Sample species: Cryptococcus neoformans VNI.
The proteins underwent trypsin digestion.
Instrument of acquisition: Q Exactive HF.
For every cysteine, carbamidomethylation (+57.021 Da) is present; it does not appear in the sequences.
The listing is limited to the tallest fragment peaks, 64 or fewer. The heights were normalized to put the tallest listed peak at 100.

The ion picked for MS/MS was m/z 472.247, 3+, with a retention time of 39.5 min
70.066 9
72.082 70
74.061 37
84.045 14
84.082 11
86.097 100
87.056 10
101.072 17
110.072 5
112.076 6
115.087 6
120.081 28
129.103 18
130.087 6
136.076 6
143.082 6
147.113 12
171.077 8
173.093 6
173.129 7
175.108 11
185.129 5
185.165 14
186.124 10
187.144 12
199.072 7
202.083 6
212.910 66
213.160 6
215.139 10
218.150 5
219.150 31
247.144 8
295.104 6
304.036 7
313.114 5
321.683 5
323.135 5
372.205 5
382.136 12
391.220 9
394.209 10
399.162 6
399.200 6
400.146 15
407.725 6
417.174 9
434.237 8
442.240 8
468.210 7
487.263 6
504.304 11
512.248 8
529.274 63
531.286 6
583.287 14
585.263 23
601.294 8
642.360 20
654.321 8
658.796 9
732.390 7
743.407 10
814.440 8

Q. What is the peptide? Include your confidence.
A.
1. QSNSLAATLSSHAK (confidence 0.99)

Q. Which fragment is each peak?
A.
  74.061 y1^2
  84.045 imm. Q-NH3
  84.082 imm. K-NH3
  86.097 imm. L/I
  87.056 imm. N
  101.072 a1
  110.072 imm. H
  115.087 internal-AA-CO
  129.103 y1-H2O
  130.087 y1-NH3
  143.082 internal-AA
  147.113 y1
  173.093 internal-AT
  185.129 internal-LA
  187.144 internal-TL-CO
  199.072 b2-NH3
  202.083 internal-SN
  215.139 internal-TL
  218.150 y2
  313.114 b3-NH3
  321.683 y6^2
  372.205 y7^2
  399.162 b4-H2O
  400.146 b4-NH3
  407.725 y8^2
  417.174 b4
  434.237 y9-H2O^2
  442.240 y4
  512.248 b5-H2O
  529.274 y5
  583.287 b6-H2O
  601.294 b6
  642.360 y6
  654.321 b7-H2O
  743.407 y7
  814.440 y8

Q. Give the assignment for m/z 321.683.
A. Peak at m/z 321.683, assigned y6^2: the last 6 residues (LSSHAK), charge 2+.

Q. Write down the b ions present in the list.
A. b4 and b6.

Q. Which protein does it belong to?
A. Pre-mRNA-processing factor 19 (CNAG_01733, J9W1J2), residues 380 to 393.